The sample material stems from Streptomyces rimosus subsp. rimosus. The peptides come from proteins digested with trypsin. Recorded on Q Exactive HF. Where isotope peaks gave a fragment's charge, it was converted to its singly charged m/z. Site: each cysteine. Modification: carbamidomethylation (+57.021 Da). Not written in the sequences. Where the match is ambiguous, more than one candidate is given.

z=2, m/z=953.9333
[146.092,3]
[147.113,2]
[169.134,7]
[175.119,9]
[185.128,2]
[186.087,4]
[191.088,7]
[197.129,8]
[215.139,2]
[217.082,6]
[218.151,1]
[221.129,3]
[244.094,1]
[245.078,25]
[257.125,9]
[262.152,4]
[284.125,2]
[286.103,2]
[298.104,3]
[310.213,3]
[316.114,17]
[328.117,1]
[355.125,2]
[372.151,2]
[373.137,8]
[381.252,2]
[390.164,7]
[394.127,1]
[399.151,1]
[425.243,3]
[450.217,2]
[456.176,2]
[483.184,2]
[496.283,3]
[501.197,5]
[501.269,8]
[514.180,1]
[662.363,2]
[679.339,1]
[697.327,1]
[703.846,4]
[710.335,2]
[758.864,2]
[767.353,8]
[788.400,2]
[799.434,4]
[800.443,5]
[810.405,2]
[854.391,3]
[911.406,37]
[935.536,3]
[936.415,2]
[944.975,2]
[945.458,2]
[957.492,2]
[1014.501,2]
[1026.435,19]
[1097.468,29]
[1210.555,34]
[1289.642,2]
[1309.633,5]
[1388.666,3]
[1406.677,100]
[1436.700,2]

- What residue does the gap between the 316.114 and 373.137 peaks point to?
  A gap of 57.023 fits glycine (G), residue mass 57.021.

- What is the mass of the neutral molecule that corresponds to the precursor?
  By the relation M = (m/z − 1.00728) × 2, M is 1905.852 Da.

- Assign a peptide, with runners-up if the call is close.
  DEAGQPVLADGSGPYGMSR
Posterior probability: 99%

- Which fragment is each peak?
  169.134 is int PV-CO, 175.119 is y1, 185.128 is int LA, 186.087 is int GQ, 197.129 is int PV, 217.082 is a2, 244.094 is int ADG, 245.078 is b2, 257.125 is int AGQ, 262.152 is y2, 298.104 is b3-H2O, 310.213 is int PVL, 316.114 is b3, 355.125 is b4-H2O, 373.137 is b4, 381.252 is int PVLA, 450.217 is y4, 483.184 is b5-H2O, 501.197 is b5, 697.327 is b7, 703.846 is y14(2+), 710.335 is y6, 758.864 is y15-H2O(2+), 767.353 is y7, 810.405 is b8, 854.391 is y8, 911.406 is y9, 1026.435 is y10, 1097.468 is y11, 1210.555 is y12, 1309.633 is y13, 1388.666 is y14-H2O, 1406.677 is y14

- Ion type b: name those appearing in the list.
  b2, b3, b4, b5, b7 and b8.